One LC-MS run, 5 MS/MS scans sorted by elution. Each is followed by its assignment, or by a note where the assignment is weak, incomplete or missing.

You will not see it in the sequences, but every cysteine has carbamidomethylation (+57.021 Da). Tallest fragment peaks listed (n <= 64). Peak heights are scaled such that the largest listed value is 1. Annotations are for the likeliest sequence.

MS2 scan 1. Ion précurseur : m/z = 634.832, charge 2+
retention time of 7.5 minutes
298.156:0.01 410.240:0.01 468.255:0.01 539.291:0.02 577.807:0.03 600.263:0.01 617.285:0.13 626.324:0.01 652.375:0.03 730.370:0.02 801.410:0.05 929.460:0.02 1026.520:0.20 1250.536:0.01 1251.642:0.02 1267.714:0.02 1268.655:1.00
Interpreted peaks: [(410.24, "PQAI internal"), (468.26, "b(5)"), (539.29, "b(6)"), (577.81, "y(10)(2+)"), (600.26, "y(5)-NH3"), (617.29, "y(5)"), (626.32, "precursor-NH3(2+)"), (652.38, "b(7)"), (730.37, "y(6)"), (801.41, "y(7)"), (929.46, "y(8)"), (1026.52, "y(9)"), (1268.66, "precursor")]
Leading candidate: GGKPQAIPESER - very high
Monoisotopic mass: 1267.6521 Da
Explained intensity: 96%
From protein: Thioesterase superfamily protein (Amuc_0310, B2UMU6)

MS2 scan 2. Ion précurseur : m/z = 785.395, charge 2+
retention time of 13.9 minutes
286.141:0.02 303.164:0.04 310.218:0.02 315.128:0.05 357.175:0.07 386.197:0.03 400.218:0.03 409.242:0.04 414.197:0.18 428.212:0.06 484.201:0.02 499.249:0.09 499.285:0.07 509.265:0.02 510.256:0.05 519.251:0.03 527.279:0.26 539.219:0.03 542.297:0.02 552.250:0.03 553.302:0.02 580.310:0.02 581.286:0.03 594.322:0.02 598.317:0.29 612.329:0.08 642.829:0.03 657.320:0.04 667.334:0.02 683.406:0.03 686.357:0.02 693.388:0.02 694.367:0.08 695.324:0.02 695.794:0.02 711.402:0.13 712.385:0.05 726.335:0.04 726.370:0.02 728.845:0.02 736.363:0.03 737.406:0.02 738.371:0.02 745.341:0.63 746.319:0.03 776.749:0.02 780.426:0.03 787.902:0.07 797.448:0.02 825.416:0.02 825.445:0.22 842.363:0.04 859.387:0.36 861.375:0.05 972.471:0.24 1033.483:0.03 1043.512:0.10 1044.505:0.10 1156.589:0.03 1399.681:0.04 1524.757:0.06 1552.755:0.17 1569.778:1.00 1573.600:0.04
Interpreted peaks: [(286.14, "b(3)"), (315.13, "ADQ internal"), (357.18, "DQL internal"), (414.20, "b(4)"), (428.21, "ADQL internal"), (484.20, "PEEQ internal"), (499.29, "a(5)"), (509.27, "b(5)-H2O"), (510.26, "b(5)-NH3"), (519.25, "y(4)"), (527.28, "b(5)"), (580.31, "b(6)-H2O"), (581.29, "b(6)-NH3"), (598.32, "b(6)"), (642.83, "y(11)(2+)"), (683.41, "a(7)"), (693.39, "b(7)-H2O"), (711.40, "b(7)"), (745.34, "y(6)"), (797.45, "a(8)"), (825.45, "b(8)"), (842.36, "y(7)-NH3"), (859.39, "y(7)"), (972.47, "y(8)"), (1043.51, "y(9)"), (1156.59, "y(10)"), (1399.68, "y(12)"), (1569.78, "precursor")]
Leading candidate: VADQLALNPEEQSR - very high
Monoisotopic mass: 1568.7794 Da
Explained intensity: 74%
From protein: Ferrous iron transport protein B (Amuc_1088, B2UR29)

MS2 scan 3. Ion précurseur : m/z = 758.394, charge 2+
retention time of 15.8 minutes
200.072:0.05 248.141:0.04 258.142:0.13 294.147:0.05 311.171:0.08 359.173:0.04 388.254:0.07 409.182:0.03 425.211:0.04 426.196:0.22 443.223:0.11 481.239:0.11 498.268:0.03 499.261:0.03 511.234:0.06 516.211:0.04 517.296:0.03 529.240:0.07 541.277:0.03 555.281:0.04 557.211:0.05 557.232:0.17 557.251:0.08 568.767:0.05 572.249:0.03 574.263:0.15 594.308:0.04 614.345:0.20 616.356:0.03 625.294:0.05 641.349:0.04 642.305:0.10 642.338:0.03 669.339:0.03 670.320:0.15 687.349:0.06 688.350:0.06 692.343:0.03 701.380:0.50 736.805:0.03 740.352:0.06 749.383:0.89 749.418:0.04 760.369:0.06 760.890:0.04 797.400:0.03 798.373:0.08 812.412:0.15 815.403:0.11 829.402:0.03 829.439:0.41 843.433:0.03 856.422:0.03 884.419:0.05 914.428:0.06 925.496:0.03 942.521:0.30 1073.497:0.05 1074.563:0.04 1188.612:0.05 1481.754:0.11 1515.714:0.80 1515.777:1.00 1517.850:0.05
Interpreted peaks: [(258.14, "y(2)-NH3"), (311.17, "b(3)-H2O"), (359.17, "INM internal"), (388.25, "y(3)"), (425.21, "b(4)-H2O"), (426.20, "b(4)-NH3"), (443.22, "b(4)"), (517.30, "y(4)"), (557.23, "b(5)-NH3"), (574.26, "b(5)"), (594.31, "y(10)(2+)"), (614.35, "y(5)"), (642.34, "y(11)-NH3(2+)"), (669.34, "b(6)-H2O"), (670.32, "b(6)-NH3"), (687.35, "b(6)"), (701.38, "y(6)"), (749.38, "precursor-H2O(2+)"), (797.40, "b(7)-H2O"), (798.37, "b(7)-NH3"), (812.41, "y(7)-NH3"), (815.40, "b(7)"), (829.44, "y(7)"), (884.42, "b(8)-H2O"), (925.50, "y(8)-NH3"), (942.52, "y(8)"), (1515.78, "precursor")]
Leading candidate: QSINMLQSPEIQK - very high
Monoisotopic mass: 1514.7763 Da
Explained intensity: 66%
From protein: DUF7088 domain-containing protein (Amuc_0005, B2UL63)

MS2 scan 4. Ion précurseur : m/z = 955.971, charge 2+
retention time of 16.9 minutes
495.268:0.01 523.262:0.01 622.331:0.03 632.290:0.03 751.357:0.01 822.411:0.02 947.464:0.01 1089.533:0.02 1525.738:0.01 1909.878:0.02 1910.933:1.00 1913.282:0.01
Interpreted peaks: [(495.27, "a(5)"), (523.26, "b(5)"), (622.33, "b(6)"), (822.41, "b(8)"), (947.46, "precursor-NH3(2+)"), (1089.53, "y(10)"), (1525.74, "y(14)"), (1910.93, "precursor")]
Leading candidate: VNATHVEAMNVIGDVEGR - high
Monoisotopic mass: 1909.9316 Da
Explained intensity: 94%
From protein: Ribose-phosphate pyrophosphokinase (prs, B2UL20)

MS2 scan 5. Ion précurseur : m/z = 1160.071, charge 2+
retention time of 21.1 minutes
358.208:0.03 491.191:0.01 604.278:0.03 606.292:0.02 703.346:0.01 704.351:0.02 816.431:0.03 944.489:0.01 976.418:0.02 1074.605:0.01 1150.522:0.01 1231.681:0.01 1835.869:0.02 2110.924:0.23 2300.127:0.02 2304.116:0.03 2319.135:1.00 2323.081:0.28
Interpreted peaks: [(358.21, "y(3)"), (976.42, "b(9)"), (2319.14, "precursor")]
Leading candidate: EGGMEPFDIISGPPIHGNIPNK - low

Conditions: Sample organism: Akkermansia muciniphila ATCC BAA-835. The study asks how glycans shape growth and protein expression of Akkermansia muciniphila, Bifidobacterium breve and Bifidobacterium longum in monoculture and pairwise co-culture. Cultures were grown anaerobically for 24 h in BHI base medium alone or with glucose + N-acetylglucosamine, mucin or arabinoxylan, with three biological replicates each, and analysed by label-free proteomics. Recorded for this sample: strain: ATCC BAA-835; treatment: monoculture; medium: BHI base medium; material: cell pellet; time: 24 h. Proteins were proteolysed with trypsin. Which instrument? timsTOF Pro.